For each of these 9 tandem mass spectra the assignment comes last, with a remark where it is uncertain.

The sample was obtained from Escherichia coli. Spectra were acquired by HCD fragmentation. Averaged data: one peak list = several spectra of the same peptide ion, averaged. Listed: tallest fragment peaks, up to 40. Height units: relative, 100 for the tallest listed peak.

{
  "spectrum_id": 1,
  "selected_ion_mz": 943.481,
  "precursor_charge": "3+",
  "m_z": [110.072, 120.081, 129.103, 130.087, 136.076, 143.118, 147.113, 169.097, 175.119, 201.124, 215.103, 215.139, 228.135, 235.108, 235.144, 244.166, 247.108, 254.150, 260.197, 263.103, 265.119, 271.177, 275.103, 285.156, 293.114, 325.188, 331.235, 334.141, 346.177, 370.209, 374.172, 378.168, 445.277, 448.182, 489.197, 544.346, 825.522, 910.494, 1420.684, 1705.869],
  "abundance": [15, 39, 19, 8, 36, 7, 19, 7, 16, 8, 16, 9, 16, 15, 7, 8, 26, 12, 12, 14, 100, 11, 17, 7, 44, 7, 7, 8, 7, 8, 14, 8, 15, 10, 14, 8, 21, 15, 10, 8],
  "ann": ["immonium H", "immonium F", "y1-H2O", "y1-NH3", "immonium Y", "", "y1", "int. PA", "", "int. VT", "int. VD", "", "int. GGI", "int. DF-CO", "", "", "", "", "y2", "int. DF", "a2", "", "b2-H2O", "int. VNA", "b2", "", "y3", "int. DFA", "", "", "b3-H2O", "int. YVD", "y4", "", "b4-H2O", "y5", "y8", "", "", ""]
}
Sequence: EYVDFAGGIAVTALGHC[Hex]HPALVNALK (confidence 90%)

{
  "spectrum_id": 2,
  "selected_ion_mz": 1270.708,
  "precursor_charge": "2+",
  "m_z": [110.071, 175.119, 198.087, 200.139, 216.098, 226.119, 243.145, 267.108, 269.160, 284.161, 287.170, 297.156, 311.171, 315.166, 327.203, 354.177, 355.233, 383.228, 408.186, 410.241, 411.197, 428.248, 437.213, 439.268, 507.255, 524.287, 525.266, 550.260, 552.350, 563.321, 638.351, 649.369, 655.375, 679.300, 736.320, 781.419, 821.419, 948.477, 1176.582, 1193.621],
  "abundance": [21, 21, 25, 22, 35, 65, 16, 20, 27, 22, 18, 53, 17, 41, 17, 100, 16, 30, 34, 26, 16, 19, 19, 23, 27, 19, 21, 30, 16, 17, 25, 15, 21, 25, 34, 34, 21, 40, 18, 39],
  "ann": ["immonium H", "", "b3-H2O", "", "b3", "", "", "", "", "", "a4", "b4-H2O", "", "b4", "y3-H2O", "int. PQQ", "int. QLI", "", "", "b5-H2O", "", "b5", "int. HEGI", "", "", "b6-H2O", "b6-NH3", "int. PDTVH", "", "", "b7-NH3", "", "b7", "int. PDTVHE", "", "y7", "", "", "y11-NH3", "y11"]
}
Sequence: GGTVLNIPQQLILPDTVHEGIVIN (confidence 90%)

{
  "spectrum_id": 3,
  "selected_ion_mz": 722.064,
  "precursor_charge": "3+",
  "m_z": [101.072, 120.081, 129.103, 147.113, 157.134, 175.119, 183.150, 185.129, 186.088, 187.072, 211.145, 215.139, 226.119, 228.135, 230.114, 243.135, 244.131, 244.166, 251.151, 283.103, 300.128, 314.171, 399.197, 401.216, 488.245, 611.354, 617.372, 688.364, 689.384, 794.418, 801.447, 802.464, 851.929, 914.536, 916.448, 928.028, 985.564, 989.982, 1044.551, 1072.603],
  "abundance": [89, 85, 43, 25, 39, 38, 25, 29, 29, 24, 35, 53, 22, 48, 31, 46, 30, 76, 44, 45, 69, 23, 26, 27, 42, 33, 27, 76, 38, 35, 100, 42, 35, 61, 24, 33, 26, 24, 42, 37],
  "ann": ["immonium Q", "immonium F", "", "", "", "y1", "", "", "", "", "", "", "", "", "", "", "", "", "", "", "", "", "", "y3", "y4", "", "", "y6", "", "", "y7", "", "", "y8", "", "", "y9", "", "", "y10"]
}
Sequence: FSAFLRLEQSAILSLSPER (confidence 90%)

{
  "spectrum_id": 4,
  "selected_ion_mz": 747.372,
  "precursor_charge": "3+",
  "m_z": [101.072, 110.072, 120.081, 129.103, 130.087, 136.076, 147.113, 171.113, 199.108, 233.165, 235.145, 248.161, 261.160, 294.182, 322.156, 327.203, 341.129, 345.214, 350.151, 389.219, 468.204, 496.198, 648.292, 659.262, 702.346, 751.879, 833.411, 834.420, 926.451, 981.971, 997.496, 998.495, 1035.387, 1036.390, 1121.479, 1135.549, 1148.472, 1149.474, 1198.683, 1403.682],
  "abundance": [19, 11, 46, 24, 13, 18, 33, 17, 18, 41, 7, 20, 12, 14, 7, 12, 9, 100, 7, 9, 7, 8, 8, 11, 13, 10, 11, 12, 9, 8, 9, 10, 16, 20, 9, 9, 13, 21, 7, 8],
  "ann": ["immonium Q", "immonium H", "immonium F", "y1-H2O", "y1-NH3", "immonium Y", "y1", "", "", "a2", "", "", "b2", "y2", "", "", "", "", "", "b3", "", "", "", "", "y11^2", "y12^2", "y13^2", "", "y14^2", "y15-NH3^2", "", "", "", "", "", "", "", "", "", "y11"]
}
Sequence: FLQWYVSEQHEEEKLFK (confidence 90%)

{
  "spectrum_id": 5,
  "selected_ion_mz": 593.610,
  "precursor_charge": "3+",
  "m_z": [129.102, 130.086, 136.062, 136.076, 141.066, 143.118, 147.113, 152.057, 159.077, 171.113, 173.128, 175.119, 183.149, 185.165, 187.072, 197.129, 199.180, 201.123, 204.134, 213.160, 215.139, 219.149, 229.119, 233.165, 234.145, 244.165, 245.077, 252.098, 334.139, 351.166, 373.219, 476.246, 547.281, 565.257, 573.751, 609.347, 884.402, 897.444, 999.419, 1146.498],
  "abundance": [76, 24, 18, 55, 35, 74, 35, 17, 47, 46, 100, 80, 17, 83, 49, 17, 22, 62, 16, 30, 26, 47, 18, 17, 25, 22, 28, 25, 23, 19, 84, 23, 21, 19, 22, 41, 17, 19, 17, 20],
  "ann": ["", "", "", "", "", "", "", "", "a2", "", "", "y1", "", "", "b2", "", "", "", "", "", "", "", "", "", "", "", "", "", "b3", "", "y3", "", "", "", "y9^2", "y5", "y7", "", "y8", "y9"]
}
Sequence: GEFVSIFDC[Carbamidomethyl]DHVPTR (confidence 99%)

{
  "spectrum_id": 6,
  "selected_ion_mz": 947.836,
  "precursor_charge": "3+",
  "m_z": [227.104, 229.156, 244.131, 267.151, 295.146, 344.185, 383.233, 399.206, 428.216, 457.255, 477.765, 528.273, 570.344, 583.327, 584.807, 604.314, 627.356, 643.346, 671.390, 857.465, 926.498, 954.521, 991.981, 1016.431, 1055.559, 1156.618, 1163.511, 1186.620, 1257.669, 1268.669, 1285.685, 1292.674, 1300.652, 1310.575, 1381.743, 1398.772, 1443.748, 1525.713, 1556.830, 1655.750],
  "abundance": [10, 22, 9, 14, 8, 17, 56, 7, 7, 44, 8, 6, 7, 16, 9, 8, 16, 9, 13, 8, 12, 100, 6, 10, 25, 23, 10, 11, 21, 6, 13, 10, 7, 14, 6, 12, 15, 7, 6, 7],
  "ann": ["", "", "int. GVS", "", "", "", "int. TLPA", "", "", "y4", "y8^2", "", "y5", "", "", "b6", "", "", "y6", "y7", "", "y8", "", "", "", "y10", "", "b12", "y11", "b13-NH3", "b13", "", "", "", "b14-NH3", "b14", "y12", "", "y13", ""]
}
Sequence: FGVSNVN[Deamidated]GPISLVIWTTTPWTLPANR (confidence 90%)

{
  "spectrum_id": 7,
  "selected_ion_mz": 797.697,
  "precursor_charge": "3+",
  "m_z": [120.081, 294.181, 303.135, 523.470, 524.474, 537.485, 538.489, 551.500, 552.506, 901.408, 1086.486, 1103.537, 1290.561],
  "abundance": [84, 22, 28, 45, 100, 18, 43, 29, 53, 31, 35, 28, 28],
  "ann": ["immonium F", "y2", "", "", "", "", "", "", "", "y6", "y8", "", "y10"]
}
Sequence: GETQIN[Deamidated]DQLTGFGQWEYEFK (confidence 60%)

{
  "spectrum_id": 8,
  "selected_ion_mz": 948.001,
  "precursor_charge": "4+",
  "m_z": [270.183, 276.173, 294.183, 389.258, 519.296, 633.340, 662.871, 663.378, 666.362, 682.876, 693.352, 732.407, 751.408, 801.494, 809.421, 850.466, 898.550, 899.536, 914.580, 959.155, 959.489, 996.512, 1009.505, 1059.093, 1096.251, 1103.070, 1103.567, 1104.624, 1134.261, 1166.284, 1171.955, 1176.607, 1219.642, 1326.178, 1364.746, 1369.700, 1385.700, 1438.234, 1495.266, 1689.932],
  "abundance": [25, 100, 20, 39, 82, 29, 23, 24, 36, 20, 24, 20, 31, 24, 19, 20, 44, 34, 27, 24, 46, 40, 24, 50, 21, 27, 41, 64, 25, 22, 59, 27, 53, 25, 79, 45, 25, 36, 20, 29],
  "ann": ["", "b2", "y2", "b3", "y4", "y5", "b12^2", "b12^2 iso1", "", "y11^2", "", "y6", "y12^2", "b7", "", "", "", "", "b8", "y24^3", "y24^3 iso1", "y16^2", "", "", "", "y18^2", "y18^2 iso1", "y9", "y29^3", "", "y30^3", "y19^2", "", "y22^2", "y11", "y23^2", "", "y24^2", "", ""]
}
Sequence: FKLDALLIHSGELFNVFLDDHPYPFKVNPQFK (confidence 99%)

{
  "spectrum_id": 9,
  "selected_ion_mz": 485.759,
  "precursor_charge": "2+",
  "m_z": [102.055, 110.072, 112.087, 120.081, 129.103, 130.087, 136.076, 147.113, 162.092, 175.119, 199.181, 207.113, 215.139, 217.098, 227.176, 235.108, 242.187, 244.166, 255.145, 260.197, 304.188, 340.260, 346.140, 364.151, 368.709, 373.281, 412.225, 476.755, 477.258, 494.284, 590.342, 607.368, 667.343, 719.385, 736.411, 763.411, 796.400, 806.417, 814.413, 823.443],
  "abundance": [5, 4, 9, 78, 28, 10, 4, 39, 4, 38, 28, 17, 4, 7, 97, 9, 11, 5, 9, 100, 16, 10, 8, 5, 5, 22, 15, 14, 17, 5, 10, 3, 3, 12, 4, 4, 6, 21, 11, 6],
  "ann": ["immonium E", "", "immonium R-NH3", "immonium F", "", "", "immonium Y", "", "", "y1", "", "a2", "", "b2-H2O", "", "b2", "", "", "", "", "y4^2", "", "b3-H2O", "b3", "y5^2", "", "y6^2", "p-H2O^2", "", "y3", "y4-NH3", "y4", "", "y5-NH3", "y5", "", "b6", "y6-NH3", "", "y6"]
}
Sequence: FSEIYRR (confidence 99%)